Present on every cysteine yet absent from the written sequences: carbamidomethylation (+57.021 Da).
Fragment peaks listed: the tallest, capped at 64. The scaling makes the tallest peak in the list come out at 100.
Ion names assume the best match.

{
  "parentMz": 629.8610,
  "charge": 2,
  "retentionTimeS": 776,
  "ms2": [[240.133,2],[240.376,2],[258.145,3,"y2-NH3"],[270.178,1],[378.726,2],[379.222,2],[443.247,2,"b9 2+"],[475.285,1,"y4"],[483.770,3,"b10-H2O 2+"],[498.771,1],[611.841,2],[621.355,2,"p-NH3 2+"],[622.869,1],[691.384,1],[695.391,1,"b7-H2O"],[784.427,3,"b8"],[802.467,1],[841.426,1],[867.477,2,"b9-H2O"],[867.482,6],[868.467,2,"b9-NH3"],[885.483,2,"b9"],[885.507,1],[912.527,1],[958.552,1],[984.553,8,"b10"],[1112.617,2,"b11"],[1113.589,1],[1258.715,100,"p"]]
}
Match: VALREGSATVQK (90%)
Molecular formula: C53H95N17O18
Precursor error: +2.7 ppm
Backbone bonds with an ion: 4 of 11
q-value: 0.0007
Precursor neutral mass: 1257.707 Da

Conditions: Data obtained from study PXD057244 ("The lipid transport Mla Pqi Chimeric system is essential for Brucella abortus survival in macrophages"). Sampled organism(s): Brucella abortus. The study characterises Mpc, a lipid transport complex with homology to the Mla and Pqi systems, in Brucella abortus, looking at its roles in envelope stress tolerance, macrophage survival and outer membrane vesicle lipid composition. This proteomics dataset is a Strep-tag pull-down of MpcA from a strain carrying chromosomal MpcA-StrepTag, used to identify its interaction partners. Experimental condition: material: cell lysate; extract: Strep-tag affinity pull-down of MpcA (MagStrep XT beads). The protease here was trypsin. MS used: timsTOF Pro.